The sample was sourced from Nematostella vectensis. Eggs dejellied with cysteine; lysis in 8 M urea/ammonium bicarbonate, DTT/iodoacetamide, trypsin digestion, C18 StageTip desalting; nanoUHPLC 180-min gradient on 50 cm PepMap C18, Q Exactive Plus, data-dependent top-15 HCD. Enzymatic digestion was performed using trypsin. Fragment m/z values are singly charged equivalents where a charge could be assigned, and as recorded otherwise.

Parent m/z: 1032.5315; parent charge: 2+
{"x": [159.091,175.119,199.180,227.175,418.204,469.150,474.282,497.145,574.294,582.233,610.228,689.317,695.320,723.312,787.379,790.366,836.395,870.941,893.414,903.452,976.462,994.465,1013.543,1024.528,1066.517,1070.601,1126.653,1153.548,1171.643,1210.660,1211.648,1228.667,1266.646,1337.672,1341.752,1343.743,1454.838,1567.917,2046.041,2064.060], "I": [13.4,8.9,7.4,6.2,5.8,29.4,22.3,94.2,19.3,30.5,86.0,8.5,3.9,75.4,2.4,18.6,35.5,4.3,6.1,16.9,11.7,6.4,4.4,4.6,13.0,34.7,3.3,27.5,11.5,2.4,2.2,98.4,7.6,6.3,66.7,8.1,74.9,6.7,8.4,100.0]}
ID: C[Pyro-carbamidomethyl]TDHIIIGTPGTLLDWIR - less likely, 35%
Neutral mass: 2063.048 Da
Explained peaks:
- parent, 2064.060
- y11, 1228.667
- b4, 497.145
- b5, 610.228
- b6, 723.312
- y13, 1454.838
- y12, 1341.752
- b7, 836.395
- y9, 1070.601
- a5, 582.233
- a4, 469.150
- y3, 474.282
- immonium W, 159.091
- b9-H2O, 976.462
- y10, 1171.643
- y1, 175.119
- internal II-CO, 199.180
- y14, 1567.917
- b9, 994.465
- internal II, 227.175
- b8, 893.414
- a6, 695.320
- y11-H2O, 1210.660
- y11-NH3, 1211.648